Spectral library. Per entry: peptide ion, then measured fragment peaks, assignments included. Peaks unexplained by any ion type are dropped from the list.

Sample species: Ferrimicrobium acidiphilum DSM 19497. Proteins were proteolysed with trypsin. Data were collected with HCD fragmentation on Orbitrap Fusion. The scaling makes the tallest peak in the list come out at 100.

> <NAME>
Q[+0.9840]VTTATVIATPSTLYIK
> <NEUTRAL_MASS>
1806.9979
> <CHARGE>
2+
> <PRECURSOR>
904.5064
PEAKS
1106.6461  100 = y10
993.5622  60 = y9
1306.7637  43 = y12
922.5247  43 = y8
821.4771  39 = y7
1205.7141  30 = y11
684.3576  24 = b7-H2O
585.2873  20 = b6-H2O
484.2393  13 = b5-H2O
1377.7941  12 = y13
603.2983  9 = b6
413.2015  8 = b4-H2O
702.3683  7 = b7
502.2507  7 = b5
886.4932  7 = b9
797.4411  7 = b8-H2O
895.9999  6 = prec-NH3²⁺
1478.8507  5 = y14
1088.6362  5 = y10-H2O
201.1219  5 = a2
312.1537  5 = b3-H2O
423.2594  5 = y3
815.4511  4 = b8
229.1170  4 = b2
330.1650  4 = b3
357.1757  4 = internal ATPS
868.4814  4 = b9-H2O
895.5009  3 = prec-H2O²⁺
474.2543  3 = a5
1579.8914  3 = y15
975.5471  3 = y9-H2O
675.3732  3 = internal PSTLYI
781.9453  3 = y15-NH3²⁺
260.1956  3 = y2
781.4430  3 = y15-H2O²⁺
1288.7478  3 = y12-H2O
969.5285  2 = b10-H2O
147.1115  2 = y1
562.2885  2 = internal PSTLY
987.5417  2 = b10
431.2134  2 = b4
Match confidence: 0.99

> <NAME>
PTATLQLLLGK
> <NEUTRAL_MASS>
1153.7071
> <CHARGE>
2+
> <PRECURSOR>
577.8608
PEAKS
1057.6685  100 = y10
956.6203  88 = y9
885.5715  57 = y8
129.1019  42 = y1-H2O
204.1360  38 = y2
430.3026  35 = y4
171.1128  34 = a2
199.1074  34 = b2
147.1125  30 = y1
Match confidence: 0.99